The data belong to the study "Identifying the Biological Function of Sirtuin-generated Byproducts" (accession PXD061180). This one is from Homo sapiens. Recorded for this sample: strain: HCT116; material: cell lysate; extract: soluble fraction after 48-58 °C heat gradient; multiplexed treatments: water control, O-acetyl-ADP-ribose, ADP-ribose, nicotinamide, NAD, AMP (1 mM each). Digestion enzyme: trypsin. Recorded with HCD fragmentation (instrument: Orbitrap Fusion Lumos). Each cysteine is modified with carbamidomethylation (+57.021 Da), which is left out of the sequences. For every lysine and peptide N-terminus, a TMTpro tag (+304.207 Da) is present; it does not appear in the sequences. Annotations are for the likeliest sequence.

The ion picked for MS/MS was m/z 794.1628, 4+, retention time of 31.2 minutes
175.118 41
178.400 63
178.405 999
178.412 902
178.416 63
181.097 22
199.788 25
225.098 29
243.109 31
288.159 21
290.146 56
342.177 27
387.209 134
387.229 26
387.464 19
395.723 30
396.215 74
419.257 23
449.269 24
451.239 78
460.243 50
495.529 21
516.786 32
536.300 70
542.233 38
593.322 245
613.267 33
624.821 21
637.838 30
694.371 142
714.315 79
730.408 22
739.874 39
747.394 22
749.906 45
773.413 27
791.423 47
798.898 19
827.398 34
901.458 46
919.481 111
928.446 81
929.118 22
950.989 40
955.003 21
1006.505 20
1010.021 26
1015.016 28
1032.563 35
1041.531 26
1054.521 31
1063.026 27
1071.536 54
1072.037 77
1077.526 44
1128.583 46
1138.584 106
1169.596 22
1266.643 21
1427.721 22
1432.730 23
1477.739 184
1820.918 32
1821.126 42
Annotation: y1 175.12 | y2 290.15 | y4 542.23 | y5 613.27 | y6 714.32 | y7 827.40 | y8 928.45 | y9 1041.53 | y10 1138.58 | y11 1266.64 | y13 1477.74 | y19^2 1071.54 | b2 449.27 | b3 536.30 | b4 593.32 | b6 791.42 | b7 919.48 | b8 1032.56 | y11-H2O^2 624.82 | y14-H2O^2 798.90 | y19-NH3^2 1063.03 | b6-H2O 773.41 | b17-NH3^2 1010.02 | int. NQV 342.18 | y19^2 M+1 1072.04
Leading candidate: GSSGPTQINQVVSHPNQPLTITAHDDR (99%)
Modified residues: only the fixed ones | Chemical formula: C128[13C]7H218N40[15N]2O46 | Intensity explained: 31% | Backbone bonds with an ion: 17 of 26 | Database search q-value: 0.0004 | Neutral mass: 3172.622 Da | Order not fixed by the main ion series: G1-S2, P5-T6, N9-H14, P15-N16, H24-D25